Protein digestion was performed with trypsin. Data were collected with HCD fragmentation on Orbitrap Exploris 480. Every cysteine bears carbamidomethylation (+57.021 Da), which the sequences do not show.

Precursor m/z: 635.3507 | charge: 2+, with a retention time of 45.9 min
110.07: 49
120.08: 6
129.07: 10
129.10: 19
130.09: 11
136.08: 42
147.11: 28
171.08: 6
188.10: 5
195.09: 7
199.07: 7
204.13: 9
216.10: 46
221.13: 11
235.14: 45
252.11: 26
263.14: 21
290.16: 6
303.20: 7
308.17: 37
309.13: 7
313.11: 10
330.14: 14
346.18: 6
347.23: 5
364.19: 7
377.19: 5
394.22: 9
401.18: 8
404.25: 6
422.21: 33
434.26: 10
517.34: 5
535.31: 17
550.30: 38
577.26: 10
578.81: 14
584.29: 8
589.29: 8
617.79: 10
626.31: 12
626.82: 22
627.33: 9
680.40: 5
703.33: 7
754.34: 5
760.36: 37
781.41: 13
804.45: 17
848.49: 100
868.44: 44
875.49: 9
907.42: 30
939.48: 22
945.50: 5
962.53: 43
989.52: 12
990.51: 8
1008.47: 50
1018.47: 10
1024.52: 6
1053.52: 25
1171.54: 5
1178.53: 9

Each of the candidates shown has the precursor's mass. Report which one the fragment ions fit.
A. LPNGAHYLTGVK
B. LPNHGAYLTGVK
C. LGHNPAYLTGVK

C, that is, LGHNPAYLTGVK. The number of matched b and y ions is 9 for A, 9 for B and 13 for C.

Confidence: secure
Annotation: 110.07 is H immonium, 129.10 is y1-H2O, 130.09 is y1-NH3, 136.08 is Y immonium, 147.11 is y1, 290.16 is b3-H2O, 303.20 is y3, 308.17 is b3, 309.13 is int(GHN), 377.19 is b7++, 394.22 is a4, 404.25 is y4, 422.21 is b4, 517.34 is y5, 550.30 is y10++, 578.81 is y11++, 680.40 is y6, 848.49 is y8, 945.50 is y9-NH3, 962.53 is y9, 1024.52 is b10
Further peaks fit a co-eluting peptide: TNNASM[Oxidation]VTSSLK/2 at m/z 634.81, with 216.10 is b2, 330.14 is b3, 347.23 is y3, 401.18 is b4, 434.26 is y4, 535.31 is y5, 781.41 is y7, 868.44 is y8, 939.48 is y9, 1053.52 is y10